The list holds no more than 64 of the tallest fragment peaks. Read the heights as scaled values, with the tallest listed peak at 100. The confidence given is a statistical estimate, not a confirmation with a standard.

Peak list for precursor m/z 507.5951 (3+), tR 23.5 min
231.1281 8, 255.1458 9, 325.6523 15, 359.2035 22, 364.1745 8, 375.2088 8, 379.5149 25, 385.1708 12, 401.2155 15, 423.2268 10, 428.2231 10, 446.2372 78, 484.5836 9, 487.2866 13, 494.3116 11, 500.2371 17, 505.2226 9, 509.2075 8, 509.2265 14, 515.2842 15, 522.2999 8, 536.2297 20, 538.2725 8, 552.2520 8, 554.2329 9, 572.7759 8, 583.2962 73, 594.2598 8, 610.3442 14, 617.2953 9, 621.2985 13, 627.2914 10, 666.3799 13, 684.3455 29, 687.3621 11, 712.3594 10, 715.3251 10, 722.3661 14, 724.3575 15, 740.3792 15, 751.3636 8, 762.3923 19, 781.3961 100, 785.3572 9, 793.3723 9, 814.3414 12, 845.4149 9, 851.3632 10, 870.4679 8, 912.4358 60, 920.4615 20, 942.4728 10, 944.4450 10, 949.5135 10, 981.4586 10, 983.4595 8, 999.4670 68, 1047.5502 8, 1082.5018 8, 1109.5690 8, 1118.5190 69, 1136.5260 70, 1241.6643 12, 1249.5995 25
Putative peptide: ASLLHSMPTHSSPR
Chance of being right: 99%
Modifications: none
Formula: C64H105N21O20S
Calculated monoisotopic mass: 1519.7565 Da
Precursor error: +4.5 ppm
Source protein: CLIP-associating protein 2 (CLASP2, O75122)
Protein positions: 1002-1015
Organism: Homo sapiens
Neutral mass: 1519.763 Da
Fragment ions: y2-NH3 at 255.1458, y3 at 359.2035, y4-H2O at 428.2231, y4 at 446.2372, a5 at 494.3116, y9 2+ at 500.2371, b5 at 522.2999, b10 2+ at 538.2725, y5 at 583.2962, y6 at 684.3455, b7-H2O at 722.3661, b7 at 740.3792, y7 at 781.3961, y8 at 912.4358, b9-H2O at 920.4615, y9-H2O at 981.4586, y9 at 999.4670, y10-H2O at 1118.5190, y10 at 1136.5260, b12 at 1249.5995

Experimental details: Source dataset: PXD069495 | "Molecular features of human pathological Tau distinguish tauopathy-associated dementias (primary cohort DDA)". The biological source of the sample is Homo sapiens. Recorded for this sample: material: cerebral cortex; clinical group: chronic traumatic encephalopathy; extract: sarkosyl-insoluble fraction. Proteolysis was carried out with trypsin. Spectra from timsTOF Pro.